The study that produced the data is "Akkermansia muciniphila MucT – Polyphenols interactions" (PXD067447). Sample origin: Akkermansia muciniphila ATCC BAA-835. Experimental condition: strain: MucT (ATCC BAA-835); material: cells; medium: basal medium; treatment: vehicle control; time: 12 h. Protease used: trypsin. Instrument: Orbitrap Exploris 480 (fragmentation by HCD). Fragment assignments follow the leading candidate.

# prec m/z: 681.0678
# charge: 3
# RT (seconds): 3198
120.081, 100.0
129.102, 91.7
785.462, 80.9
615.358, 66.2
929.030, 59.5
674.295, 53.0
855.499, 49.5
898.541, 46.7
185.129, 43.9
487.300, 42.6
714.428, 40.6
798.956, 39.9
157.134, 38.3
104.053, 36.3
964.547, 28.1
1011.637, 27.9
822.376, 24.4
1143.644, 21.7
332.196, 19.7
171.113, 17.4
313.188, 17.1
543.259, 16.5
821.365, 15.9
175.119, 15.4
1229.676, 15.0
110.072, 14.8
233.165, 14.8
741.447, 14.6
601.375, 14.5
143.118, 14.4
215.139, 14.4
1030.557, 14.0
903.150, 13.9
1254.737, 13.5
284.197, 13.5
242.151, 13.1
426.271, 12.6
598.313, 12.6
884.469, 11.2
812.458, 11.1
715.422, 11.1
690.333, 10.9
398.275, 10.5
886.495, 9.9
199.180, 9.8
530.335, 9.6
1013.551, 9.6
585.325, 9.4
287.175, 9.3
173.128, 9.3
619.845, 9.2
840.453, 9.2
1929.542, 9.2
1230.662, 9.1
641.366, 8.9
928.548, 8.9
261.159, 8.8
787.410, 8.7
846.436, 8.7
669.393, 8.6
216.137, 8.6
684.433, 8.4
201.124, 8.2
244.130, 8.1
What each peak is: F immonium at 120.081 | int AV-CO at 143.118 | a2 at 157.134 | int AV at 171.113 | y1 at 175.119 | b2 at 185.129 | int FL-CO at 233.165 | int QL at 242.151 | int DK at 244.130 | int FL at 261.159 | int LAV at 284.197 | int AQL at 313.188 | b3 at 332.196 | y4 at 487.300 | y5 at 615.358 | y12^2 at 684.433 | y6 at 714.428 | y13^2 at 741.447 | y7 at 785.462 | y14^2 at 798.956 | y15^2 at 855.499 | y8 at 898.541 | y16^2 at 929.030 | y17^2 at 964.547 | y9 at 1011.637 | b9 at 1030.557 | b10 at 1143.644 | y11 at 1254.737
Putative IDs:
  LAFLDNLDKLLAVQAQLR: 99%
Chemical formula: C93H157N25O26
Calculated mass: 2040.1732 Da
Backbone bonds with an ion: 14 of 17
Protein match: Outer membrane protein-like protein (Amuc_1061, B2UR02)
Location: 402-419
Taxon: Akkermansia muciniphila
Precursor neutral mass: 2040.182 Da